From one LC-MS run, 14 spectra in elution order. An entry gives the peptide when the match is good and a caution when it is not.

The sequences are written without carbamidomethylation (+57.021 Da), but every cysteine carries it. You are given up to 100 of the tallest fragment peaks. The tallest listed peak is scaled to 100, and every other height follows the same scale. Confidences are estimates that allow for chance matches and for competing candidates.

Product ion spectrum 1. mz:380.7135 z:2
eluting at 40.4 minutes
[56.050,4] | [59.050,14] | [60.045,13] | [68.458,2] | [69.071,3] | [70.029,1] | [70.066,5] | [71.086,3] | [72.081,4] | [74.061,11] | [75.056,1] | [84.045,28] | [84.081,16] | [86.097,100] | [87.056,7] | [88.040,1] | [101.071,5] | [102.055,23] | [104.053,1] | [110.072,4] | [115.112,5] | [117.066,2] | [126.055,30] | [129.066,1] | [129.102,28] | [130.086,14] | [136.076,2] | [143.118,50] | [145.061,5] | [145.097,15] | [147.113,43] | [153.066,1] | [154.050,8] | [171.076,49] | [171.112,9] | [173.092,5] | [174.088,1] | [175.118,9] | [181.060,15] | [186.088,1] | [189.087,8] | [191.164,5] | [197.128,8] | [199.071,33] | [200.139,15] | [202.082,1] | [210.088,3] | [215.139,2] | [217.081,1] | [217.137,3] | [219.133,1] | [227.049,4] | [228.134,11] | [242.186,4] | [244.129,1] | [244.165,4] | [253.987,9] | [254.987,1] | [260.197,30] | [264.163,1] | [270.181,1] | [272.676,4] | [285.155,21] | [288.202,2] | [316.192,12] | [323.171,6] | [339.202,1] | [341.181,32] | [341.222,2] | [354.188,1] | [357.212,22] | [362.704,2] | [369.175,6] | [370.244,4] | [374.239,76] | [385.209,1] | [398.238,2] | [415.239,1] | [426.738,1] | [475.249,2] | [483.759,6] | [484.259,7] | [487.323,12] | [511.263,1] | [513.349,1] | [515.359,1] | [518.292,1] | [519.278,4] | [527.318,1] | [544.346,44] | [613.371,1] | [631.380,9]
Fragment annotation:
60.045  imm S
84.045  imm E-H2O
84.081  imm K-NH3
86.097  imm L/I
87.056  imm N
102.055  a1
117.066  int. SG-CO
129.102  y1-H2O
130.086  y1-NH3
143.118  int. GI-CO
145.061  int. SG
147.113  y1
171.112  int. GI
189.087  a2
199.071  b2-H2O
200.139  int. IN-CO
217.081  b2
228.134  int. IN
242.186  y2-H2O
244.165  y4²⁺
260.197  y2
264.163  y5-NH3²⁺
272.676  y5²⁺
285.155  int. GIN
316.192  y6²⁺
357.212  y3-NH3
369.175  b4-H2O
374.239  y3
398.238  int. GINL
487.323  y4
527.318  y5-NH3
544.346  y5
613.371  y6-H2O
631.380  y6
Top candidate: ESGINLK - high, 99%
Chemical formula: C32H57N9O12 | Precursor mass error: -0.3 ppm | Protein: Chaperone protein DnaK (dnaK, Q9HV43) | Order not shown by the fragments: none

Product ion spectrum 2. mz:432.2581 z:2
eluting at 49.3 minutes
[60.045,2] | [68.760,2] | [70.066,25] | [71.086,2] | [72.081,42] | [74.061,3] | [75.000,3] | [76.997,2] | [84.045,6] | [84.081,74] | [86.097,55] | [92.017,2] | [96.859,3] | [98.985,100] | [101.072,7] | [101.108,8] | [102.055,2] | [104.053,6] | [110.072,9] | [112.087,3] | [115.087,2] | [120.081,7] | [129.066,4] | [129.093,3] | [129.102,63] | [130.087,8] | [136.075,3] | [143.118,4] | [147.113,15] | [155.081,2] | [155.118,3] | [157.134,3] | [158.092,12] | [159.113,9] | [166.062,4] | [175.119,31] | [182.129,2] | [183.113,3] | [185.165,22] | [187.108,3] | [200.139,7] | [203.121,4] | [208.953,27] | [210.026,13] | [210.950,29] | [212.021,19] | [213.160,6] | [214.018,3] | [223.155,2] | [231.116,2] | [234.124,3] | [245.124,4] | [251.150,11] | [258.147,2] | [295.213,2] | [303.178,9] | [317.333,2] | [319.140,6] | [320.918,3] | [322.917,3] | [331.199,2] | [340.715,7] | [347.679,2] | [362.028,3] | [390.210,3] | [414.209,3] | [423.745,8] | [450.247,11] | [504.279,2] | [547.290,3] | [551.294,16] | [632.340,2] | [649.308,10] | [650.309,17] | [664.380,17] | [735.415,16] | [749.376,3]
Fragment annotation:
74.061  imm T
84.081  imm K-NH3
86.097  imm L/I
101.108  a1
112.087  imm R-NH3
120.081  imm F
158.092  y1-NH3
175.119  y1
182.129  b2-H2O
183.113  b2-NH3
200.139  b2
295.213  b3-H2O
423.745  parent-NH3²⁺
450.247  y4
551.294  y5
664.380  y6
735.415  y7
Top candidate: KALTGFAR - high, 98%
Chemical formula: C39H66N12O10 | Precursor mass error: -1.0 ppm | Protein: Pyochelin synthetase PchF (pchF, Q9HWG4) | Order not shown by the fragments: G5-A7

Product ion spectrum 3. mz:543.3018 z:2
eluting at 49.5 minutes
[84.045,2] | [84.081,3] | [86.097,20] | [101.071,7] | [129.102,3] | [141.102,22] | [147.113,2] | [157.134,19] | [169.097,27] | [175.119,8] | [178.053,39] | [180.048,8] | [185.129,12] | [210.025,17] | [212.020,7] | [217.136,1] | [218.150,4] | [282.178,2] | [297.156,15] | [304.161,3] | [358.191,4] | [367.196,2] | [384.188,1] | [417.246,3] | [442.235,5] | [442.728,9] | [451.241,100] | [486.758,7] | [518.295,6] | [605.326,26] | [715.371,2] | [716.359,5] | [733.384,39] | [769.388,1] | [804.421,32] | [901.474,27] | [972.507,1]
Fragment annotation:
84.045  imm E-H2O
86.097  imm L/I
101.071  imm Q
141.102  int. AP-CO
157.134  a2
169.097  int. AP
175.119  y1
185.129  b2
282.178  b3
297.156  int. PAQ
304.161  y2
358.191  y6-H2O²⁺
367.196  y6²⁺
384.188  int. PAQS
417.246  y3
442.235  y8-H2O²⁺
442.728  y8-NH3²⁺
451.241  y8²⁺
486.758  y9²⁺
518.295  y4
605.326  y5
715.371  y6-H2O
716.359  y6-NH3
733.384  y6
804.421  y7
901.474  y8
972.507  y9
Top candidate: LAPAQSTLER - high, 99%
Chemical formula: C46H80N14O16 | Precursor mass error: +1.3 ppm | Protein: Alpha-2-macroglobulin homolog (PA4489, Q9HVT2) | Order not shown by the fragments: none

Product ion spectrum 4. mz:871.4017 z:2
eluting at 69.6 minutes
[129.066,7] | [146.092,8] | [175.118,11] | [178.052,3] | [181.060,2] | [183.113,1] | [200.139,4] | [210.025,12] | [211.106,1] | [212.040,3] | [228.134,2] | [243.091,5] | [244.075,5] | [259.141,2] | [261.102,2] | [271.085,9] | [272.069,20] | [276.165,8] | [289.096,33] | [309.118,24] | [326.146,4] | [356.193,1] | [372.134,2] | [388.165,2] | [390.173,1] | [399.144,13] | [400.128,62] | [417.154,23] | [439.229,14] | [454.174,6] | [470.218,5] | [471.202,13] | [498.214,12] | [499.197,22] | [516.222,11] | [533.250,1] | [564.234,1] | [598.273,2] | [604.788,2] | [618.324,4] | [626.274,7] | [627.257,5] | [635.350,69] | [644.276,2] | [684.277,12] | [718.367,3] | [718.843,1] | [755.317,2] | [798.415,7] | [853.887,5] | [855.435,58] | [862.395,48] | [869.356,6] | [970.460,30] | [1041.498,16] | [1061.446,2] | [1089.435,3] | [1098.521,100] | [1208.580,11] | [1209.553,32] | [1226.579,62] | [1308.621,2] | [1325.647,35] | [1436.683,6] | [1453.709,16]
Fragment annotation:
129.066  int. GA
175.118  y1
200.139  int. QV-CO
228.134  int. QV
259.141  y2-NH3
261.102  a2
271.085  b2-H2O
272.069  b2-NH3
276.165  y2
289.096  b2
356.193  int. QVQ
388.165  int. CQV
399.144  b3-H2O
400.128  b3-NH3
417.154  b3
439.229  y3
498.214  b4-H2O
499.197  b4-NH3
516.222  b4
604.788  y11-H2O²⁺
618.324  y5-NH3
626.274  b5-H2O
627.257  b5-NH3
635.350  y5
644.276  b5
684.277  b6-NH3
718.843  y13-NH3²⁺
755.317  b7-NH3
798.415  y6
855.435  y7
862.395  parent-H2O²⁺
869.356  b8-H2O
970.460  y8
1041.498  y9
1089.435  b10-H2O
1098.521  y10
1209.553  y11-NH3
1226.579  y11
1308.621  y12-NH3
1325.647  y12
1436.683  y13-NH3
1453.709  y13
Top candidate: QCQVQGADGYPVYTR - high, 99%
Chemical formula: C74H112N22O25S | Precursor mass error: -0.1 ppm | Protein: Bifunctional protein PutA (putA, Q9I5F6) | Order not shown by the fragments: Q1-C2, P11-V12

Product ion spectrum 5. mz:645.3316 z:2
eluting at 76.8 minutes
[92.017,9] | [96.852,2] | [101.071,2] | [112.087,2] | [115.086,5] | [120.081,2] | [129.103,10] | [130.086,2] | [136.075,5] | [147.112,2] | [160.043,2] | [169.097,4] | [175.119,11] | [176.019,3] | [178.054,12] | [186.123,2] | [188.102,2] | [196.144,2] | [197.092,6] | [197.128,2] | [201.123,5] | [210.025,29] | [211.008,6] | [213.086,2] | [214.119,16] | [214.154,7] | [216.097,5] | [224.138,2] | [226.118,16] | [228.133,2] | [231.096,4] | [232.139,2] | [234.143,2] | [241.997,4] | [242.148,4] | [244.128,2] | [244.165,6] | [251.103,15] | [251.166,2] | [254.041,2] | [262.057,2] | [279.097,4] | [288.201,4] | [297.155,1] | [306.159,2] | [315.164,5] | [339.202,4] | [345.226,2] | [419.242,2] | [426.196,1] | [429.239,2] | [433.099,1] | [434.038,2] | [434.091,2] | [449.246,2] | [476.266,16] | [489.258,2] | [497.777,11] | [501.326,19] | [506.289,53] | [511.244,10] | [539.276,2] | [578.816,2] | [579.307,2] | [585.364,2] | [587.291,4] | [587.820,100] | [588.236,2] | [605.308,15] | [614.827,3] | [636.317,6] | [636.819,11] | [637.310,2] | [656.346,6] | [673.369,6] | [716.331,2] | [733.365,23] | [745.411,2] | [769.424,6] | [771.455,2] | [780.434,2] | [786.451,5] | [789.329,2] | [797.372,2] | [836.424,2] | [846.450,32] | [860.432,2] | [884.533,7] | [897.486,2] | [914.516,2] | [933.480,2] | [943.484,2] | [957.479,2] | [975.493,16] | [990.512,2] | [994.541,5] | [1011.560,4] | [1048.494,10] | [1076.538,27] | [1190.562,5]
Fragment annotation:
101.071  imm Q
112.087  imm R-NH3
175.119  y1
186.123  a2
197.092  b2-NH3
214.119  b2
297.155  b3-H2O
306.159  y2
315.164  b3
419.242  y3
426.196  b4-H2O
476.266  y4
587.291  y5-H2O
605.308  y5
636.819  parent-NH3²⁺
733.365  y6
797.372  b7-NH3
846.450  y7
957.479  y8-H2O
975.493  y8
1076.538  y9
Top candidate: VNTELQEGLMR - high, 99%
Chemical formula: C53H92N16O19S | Precursor mass error: +3.2 ppm | Protein: Chemotaxis protein CheA (chpA, Q9I696) | Order not shown by the fragments: V1-N2

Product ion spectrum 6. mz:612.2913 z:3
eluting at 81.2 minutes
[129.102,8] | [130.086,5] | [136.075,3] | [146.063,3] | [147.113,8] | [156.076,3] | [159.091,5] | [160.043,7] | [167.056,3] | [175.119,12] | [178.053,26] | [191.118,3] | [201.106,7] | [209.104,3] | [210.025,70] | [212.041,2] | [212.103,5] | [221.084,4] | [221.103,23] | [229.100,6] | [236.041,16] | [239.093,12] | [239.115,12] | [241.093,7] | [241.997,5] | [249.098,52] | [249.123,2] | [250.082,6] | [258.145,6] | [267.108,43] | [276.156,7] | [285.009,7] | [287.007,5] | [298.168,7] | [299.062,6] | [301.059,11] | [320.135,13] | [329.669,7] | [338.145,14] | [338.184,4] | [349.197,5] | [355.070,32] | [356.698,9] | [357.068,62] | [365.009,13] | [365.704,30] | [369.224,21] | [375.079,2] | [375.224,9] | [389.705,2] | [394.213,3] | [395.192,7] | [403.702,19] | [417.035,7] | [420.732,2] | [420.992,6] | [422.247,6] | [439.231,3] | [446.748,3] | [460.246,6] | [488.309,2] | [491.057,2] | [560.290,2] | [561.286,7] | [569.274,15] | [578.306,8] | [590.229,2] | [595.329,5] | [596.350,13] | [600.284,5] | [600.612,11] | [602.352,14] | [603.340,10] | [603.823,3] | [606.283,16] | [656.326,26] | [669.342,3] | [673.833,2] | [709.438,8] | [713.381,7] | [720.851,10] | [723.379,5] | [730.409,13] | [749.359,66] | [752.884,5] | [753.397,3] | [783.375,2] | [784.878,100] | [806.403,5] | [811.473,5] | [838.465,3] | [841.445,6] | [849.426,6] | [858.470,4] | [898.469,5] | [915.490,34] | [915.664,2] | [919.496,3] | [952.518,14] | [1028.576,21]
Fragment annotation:
136.075  imm Y
175.119  y1
239.115  a2
249.098  b2-H2O
267.108  b2
298.168  y4²⁺
320.135  b3-H2O
338.145  b3
439.231  y3
569.274  y16³⁺
578.306  y4-NH3
595.329  y4
606.283  parent-H2O³⁺
656.326  y12²⁺
720.851  y13²⁺
749.359  y14²⁺
784.878  y15²⁺
849.426  y7-NH3
Top candidate: EHAGESGGMIVGDRYTR - fairly high, 90%
Chemical formula: C75H119N25O27S | Precursor mass error: +5.0 ppm | Protein: PvdL (pvdL, Q9I157) | Order not shown by the fragments: S6-D13, Y15-T16
Likely also present: HTKPNPMLGQQGGIVEK, 3+, precursor 611.99. Ions: y1 147.113, y2 276.156, y3 375.224, y4 488.309, y6 602.352, y7 730.409, y8 858.470, y9 915.490, y10 1028.576

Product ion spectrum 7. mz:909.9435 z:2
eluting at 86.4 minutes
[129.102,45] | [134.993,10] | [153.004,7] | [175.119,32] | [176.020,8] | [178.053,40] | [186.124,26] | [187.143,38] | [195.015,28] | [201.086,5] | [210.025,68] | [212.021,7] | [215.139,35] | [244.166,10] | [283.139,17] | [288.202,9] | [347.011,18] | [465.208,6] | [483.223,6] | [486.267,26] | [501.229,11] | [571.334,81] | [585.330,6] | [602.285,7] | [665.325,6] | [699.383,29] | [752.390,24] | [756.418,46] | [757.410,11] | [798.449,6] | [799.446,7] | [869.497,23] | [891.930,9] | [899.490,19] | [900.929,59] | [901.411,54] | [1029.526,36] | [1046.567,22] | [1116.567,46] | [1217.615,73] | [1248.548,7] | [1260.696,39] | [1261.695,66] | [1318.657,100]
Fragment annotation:
175.119  y1
186.124  int. GK
201.086  b2
283.139  int. GQP
288.202  y2
483.223  b5-H2O
501.229  b5
571.334  y4
752.390  y13²⁺
756.418  y6
869.497  y7
900.929  parent-H2O²⁺
1029.526  y8
1116.567  y9
1217.615  y10
1248.548  b12
1318.657  y11
Top candidate: EADGKTTSCLGQPWLR - high, 99%
Chemical formula: C77H123N23O26S | Precursor mass error: -0.3 ppm | Protein: Acyl-homoserine lactone acylase PvdQ (pvdQ, Q9I194) | Order not shown by the fragments: E1-A2, G4-K5, G11-Q12, P13-W14

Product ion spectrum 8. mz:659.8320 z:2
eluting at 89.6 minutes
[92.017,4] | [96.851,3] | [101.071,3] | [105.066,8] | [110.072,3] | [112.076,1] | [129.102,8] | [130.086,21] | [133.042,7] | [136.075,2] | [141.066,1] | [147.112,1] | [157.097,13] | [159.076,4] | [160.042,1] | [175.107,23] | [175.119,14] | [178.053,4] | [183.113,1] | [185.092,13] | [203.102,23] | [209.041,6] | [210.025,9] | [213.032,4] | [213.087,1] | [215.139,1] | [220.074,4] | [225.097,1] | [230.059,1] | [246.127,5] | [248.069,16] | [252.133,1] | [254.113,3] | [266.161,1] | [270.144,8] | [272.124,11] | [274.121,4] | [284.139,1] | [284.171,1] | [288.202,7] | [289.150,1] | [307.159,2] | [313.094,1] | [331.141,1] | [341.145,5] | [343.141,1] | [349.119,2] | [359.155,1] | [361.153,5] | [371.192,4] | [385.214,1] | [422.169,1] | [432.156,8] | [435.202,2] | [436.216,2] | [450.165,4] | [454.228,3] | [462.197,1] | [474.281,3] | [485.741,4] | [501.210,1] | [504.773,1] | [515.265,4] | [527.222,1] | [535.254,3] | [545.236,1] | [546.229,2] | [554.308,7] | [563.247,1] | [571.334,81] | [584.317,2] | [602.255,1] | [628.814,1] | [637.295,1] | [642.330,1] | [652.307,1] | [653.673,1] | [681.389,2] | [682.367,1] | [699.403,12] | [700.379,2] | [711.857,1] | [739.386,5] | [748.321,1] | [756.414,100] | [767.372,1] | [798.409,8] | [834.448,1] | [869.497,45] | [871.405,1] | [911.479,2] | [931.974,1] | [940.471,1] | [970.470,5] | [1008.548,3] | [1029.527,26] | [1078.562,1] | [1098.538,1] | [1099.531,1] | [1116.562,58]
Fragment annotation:
101.071  imm Q
133.042  imm C(cam)
175.107  a2
175.119  y1
185.092  b2-H2O
203.102  b2
220.074  int. SC-CO
230.059  int. SC-H2O
246.127  int. CL-CO
248.069  int. SC
272.124  b3-H2O
274.121  int. CL
284.139  int. PW
288.202  y2
331.141  int. CLG
343.141  int. SCL-H2O
349.119  int. TSC
361.153  int. SCL
422.169  a4
432.156  b4-H2O
450.165  b4
474.281  y3
515.265  y8²⁺
535.254  a5
545.236  b5-H2O
554.308  y4-NH3
563.247  b5
571.334  y4
602.255  b6-H2O
682.367  y5-NH3
739.386  y6-NH3
748.321  b7
756.414  y6
869.497  y7
1029.527  y8
1099.531  y9-NH3
1116.562  y9
Top candidate: TTSCLGQPWLR - high, 99%
Chemical formula: C57H91N17O17S | Precursor mass error: -0.4 ppm | Protein: Acyl-homoserine lactone acylase PvdQ (pvdQ, Q9I194) | Order not shown by the fragments: G6-Q7

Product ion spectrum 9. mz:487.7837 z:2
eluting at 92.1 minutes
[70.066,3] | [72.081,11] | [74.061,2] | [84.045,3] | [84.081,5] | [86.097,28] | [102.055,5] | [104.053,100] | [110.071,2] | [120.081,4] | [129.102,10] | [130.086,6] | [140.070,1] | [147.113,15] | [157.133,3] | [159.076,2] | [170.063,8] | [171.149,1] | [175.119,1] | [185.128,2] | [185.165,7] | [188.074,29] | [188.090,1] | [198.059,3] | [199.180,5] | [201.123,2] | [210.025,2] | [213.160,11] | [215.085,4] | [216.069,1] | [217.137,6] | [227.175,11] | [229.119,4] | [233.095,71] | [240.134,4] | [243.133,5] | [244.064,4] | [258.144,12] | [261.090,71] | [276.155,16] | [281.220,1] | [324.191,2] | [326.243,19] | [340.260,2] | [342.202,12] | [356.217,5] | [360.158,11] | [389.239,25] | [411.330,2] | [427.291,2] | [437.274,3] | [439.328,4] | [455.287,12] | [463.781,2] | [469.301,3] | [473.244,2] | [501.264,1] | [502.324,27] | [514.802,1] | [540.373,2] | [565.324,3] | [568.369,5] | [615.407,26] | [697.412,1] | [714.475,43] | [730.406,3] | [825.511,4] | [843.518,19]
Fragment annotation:
72.081  imm V
84.045  imm E-H2O
84.081  imm K-NH3
86.097  imm L/I
102.055  imm E
104.053  imm M
129.102  y1-H2O
130.086  y1-NH3
147.113  y1
185.165  int. VI-CO
199.180  int. IL-CO
201.123  int. EV-CO
213.160  int. VI
227.175  int. IL
229.119  int. EV
233.095  a2
243.133  int. LE
258.144  y2-H2O
261.090  b2
276.155  y2
324.191  int. EVI-H2O
326.243  int. VIL
340.260  int. ILL
342.202  int. EVI
356.217  int. LLE
360.158  b3
389.239  y3
439.328  int. VILL
455.287  int. EVIL
469.301  int. ILLE
473.244  b4
502.324  y4
615.407  y5
714.475  y6
825.511  y7-H2O
843.518  y7
Top candidate: MEVILLEK - high, 99%
Chemical formula: C44H79N9O13S | Precursor mass error: +1.1 ppm | Protein: Large ribosomal subunit protein bL9 (rplI, Q9HUN2) | Order not shown by the fragments: none

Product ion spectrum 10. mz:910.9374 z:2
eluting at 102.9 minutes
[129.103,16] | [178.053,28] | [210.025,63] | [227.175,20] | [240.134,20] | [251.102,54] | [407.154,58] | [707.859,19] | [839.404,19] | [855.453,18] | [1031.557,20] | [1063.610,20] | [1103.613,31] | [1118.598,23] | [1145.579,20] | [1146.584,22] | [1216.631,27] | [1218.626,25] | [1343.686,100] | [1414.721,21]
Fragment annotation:
129.103  y1-H2O
227.175  int. LI
251.102  a2
407.154  b3
707.859  y12²⁺
855.453  y7
1343.686  y11
1414.721  y12
Top candidate: DYQAPDYLIDETHLK - low, 60%

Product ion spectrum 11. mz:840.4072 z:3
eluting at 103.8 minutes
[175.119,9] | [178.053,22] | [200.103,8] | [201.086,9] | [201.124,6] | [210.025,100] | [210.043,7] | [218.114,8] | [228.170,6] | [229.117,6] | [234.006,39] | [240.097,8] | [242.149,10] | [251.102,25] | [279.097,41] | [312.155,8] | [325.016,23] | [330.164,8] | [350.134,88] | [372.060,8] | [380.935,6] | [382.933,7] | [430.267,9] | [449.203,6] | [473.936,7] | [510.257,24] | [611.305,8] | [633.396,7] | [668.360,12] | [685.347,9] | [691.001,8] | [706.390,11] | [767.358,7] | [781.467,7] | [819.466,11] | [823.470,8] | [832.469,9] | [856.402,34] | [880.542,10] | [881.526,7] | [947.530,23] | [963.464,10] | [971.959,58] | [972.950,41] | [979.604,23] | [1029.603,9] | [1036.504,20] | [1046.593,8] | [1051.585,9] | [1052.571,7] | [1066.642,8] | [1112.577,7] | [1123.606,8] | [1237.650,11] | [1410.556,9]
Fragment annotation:
251.102  a2
279.097  b2
350.134  b3
449.203  b4
706.390  y6
819.466  y7
947.530  y8
971.959  y16²⁺
1046.593  y9
Top candidate: DYAVKPMNCPCHVQIFNQGLK - fairly high, 90%
Chemical formula: C110H171N31O31S3 | Precursor mass error: +3.1 ppm | Protein: Threonine--tRNA ligase (thrS, Q9I099) | Order not shown by the fragments: D1-Y2, P6-H12, F16-K21

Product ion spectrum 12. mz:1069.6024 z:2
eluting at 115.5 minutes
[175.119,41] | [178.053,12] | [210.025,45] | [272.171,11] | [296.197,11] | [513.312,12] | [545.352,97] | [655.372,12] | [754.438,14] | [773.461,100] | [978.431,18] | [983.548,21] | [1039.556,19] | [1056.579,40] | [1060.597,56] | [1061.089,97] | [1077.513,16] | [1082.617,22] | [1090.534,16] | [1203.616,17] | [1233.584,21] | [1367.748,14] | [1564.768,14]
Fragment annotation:
175.119  y1
296.197  b3-H2O
545.352  y4
655.372  b6
754.438  b7
773.461  y6
983.548  b10
1039.556  y9-NH3
1056.579  y9
1060.597  parent-H2O²⁺
1061.089  parent-NH3²⁺
1082.617  b11
Top candidate: ISLVQNVSAAVPADLDTLRR - fairly high, 90%
Chemical formula: C92H160N28O30 | Precursor mass error: +2.2 ppm | Protein: Malonyl CoA-acyl carrier protein transacylase (fabD, G3XCZ6) | Order not shown by the fragments: I1-N6, S8-A10, P12-D14, L15-D16, T17-R19

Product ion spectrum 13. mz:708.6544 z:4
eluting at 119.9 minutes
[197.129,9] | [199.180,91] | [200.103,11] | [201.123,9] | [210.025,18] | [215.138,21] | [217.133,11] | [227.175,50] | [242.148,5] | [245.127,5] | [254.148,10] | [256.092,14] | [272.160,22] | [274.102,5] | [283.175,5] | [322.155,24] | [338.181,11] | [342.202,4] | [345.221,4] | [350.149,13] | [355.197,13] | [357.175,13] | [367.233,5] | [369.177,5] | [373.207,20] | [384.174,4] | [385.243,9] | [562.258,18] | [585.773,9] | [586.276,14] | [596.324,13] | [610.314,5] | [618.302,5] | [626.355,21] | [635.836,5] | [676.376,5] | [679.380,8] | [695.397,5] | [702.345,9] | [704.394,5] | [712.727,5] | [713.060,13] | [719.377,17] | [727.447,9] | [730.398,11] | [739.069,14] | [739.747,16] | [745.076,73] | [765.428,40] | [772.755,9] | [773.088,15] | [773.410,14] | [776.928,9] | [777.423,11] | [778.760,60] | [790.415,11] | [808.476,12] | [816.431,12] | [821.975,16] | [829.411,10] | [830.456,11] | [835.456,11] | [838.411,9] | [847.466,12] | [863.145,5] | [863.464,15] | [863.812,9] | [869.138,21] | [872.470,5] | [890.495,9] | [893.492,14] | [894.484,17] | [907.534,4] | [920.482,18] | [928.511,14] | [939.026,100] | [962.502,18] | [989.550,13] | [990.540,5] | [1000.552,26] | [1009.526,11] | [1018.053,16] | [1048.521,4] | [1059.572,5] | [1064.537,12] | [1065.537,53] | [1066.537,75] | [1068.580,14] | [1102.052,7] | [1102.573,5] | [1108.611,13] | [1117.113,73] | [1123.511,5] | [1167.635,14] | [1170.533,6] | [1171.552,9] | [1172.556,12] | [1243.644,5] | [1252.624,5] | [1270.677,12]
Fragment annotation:
197.129  int. LT-H2O
199.180  a2
200.103  int. AGA
215.138  int. LT
227.175  b2
242.148  int. GAI
245.127  y2-NH3
254.148  int. LTG-H2O
272.160  int. LTG
357.175  int. TPTG
367.233  b4-H2O
373.207  int. TGIT
385.243  b4
626.355  y18³⁺
704.394  parent-NH3⁴⁺
712.727  y21³⁺
713.060  y21³⁺+i
727.447  y7
745.076  y22³⁺
765.428  y15²⁺
778.760  y23³⁺
821.975  y16²⁺
835.456  y25³⁺
869.138  y26³⁺
890.495  y17²⁺
939.026  y18²⁺
989.550  y19²⁺
1018.053  y20²⁺
1059.572  y21-H2O²⁺
1068.580  y21²⁺
1108.611  y22-NH3²⁺
1117.113  y22²⁺
1167.635  y23²⁺
Top candidate: ILTGITPTGTPHLGNYAGAIRPAILASR - fairly high, 90%
Chemical formula: C127H211N37O36 | Precursor mass error: +2.4 ppm | Protein: Tryptophan--tRNA ligase (trpS, Q9HVX6) | Order not shown by the fragments: G14-R21, P22-R28

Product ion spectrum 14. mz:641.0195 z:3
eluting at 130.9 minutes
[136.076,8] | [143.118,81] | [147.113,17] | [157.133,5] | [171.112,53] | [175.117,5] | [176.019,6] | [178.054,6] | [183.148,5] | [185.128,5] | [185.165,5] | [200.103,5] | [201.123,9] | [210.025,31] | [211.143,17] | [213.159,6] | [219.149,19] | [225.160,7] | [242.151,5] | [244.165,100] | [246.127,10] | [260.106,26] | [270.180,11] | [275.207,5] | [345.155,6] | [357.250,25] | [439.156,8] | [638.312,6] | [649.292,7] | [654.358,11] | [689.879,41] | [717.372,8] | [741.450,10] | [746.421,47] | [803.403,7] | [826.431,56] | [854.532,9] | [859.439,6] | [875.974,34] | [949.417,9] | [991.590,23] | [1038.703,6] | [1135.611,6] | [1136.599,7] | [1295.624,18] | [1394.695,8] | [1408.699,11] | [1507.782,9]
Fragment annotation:
143.118  a2
147.113  y1
157.133  int. LA-CO
171.112  b2
183.148  int. LP-CO
185.128  int. LA
185.165  int. LV-CO
211.143  int. LP
213.159  int. LV
244.165  y2
260.106  int. VC
270.180  b3
357.250  y3
654.358  y12²⁺
689.879  y13²⁺
741.450  y7
746.421  y14²⁺
826.431  y15²⁺
854.532  y8
875.974  y16²⁺
991.590  y9
1408.699  b13
Top candidate: AVVCLANMAHLVEGVLPK - high, 99%
Chemical formula: C85H145N23O23S2 | Precursor mass error: +2.2 ppm | Protein: Long-chain-fatty-acid--CoA ligase (fadD1, Q9HYU4) | Order not shown by the fragments: A1-V2, N7-A9, V12-E13, G14-V15

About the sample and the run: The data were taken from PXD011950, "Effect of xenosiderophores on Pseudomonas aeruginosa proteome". Material from Pseudomonas aeruginosa PAO1 was analysed. Recorded for this sample: strain: PAO1; material: cell lysate; medium: iron-starvation medium. Proteolysis: trypsin. The mass spectrometer used for acquisition was Q Exactive.